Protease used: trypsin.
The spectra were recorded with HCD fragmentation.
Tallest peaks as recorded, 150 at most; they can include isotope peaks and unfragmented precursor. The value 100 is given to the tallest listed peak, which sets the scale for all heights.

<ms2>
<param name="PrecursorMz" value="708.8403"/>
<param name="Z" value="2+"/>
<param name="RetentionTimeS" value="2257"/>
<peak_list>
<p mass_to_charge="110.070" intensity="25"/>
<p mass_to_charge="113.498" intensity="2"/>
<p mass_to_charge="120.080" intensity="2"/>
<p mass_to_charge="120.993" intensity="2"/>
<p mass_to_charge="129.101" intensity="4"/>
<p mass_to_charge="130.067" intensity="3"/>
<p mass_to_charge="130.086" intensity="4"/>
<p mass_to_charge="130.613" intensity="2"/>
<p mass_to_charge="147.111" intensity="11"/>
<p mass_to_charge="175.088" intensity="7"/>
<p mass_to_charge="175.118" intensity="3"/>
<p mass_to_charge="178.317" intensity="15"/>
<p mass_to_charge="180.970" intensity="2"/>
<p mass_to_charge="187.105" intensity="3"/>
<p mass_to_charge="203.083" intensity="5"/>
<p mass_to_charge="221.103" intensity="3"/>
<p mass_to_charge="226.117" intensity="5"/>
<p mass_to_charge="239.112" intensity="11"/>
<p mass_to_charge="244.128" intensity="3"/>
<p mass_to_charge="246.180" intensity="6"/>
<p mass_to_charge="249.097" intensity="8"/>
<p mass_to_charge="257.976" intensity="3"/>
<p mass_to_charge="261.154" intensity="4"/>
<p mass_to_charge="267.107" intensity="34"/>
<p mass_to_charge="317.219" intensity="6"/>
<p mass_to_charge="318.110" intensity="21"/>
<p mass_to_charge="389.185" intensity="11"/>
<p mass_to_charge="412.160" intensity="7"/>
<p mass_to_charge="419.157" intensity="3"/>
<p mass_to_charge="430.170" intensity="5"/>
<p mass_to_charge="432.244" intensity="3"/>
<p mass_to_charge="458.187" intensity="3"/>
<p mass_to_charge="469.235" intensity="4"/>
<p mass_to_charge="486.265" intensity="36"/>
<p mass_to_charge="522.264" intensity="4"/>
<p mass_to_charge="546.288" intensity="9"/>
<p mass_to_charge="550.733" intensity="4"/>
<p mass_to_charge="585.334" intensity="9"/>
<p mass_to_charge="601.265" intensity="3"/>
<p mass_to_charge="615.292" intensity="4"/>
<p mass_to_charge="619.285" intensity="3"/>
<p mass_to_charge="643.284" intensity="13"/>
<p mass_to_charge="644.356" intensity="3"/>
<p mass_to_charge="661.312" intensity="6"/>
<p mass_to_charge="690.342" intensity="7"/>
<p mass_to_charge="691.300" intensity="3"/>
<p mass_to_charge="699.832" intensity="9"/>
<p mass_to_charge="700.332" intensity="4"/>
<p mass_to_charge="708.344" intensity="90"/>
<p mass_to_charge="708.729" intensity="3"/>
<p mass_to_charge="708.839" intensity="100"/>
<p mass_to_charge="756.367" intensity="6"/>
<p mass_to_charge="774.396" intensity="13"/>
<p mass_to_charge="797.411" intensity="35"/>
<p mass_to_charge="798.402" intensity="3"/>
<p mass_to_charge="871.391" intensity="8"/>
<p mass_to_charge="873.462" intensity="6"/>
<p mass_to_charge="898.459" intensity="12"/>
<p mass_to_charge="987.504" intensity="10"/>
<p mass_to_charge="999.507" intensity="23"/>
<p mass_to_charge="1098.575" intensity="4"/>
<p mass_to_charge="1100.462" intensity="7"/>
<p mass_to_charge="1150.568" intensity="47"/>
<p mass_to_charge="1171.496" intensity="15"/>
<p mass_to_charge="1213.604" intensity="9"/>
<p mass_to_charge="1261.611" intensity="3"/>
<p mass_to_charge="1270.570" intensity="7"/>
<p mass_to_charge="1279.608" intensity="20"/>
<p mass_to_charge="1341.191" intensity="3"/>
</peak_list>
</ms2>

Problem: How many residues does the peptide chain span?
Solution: The peptide is 12 residues long.

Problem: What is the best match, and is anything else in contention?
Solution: HEYNVLDNDAVK
Posterior probability: 99%

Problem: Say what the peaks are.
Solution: 147.111: y1, 246.180: y2, 317.219: y3, 432.244: y4, 546.288: y5, 661.312: y6, 774.396: y7, 873.462: y8, 987.504: y9, 1150.568: y10, 1279.608: y11, 267.107: b2, 430.170: b3, 643.284: b5, 756.367: b6, 871.391: b7, 1100.462: b9, 550.733: b9++, 1171.496: b10, 1270.570: b11, 129.101: y1-H2O, 130.086: y1-NH3, 1261.611: y11-H2O, 249.097: b2-H2O, 412.160: b3-H2O, 239.112: a2, 699.832: precursor-H2O++, 708.839: precursor++, 458.187: internal-LDND, 110.070: immonium H, 700.332: precursor-H2O++ M+1

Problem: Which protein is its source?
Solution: Exocyst complex component SEC15 (RHTO0S_14e02080g, A0A061BJX5, Rhodotorula toruloides), residues 265 to 276 (other genes whose proteins hold it: 1).

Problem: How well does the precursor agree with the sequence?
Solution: The mass error is -1.5 ppm, as the calculated m/z is 708.8413.

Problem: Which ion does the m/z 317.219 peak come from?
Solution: That's y3 at m/z 317.219, in other words the last 3 residues (AVK), charge 1+.

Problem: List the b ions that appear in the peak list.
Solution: b2, b3, b5, b6, b7, b9, b10 and b11.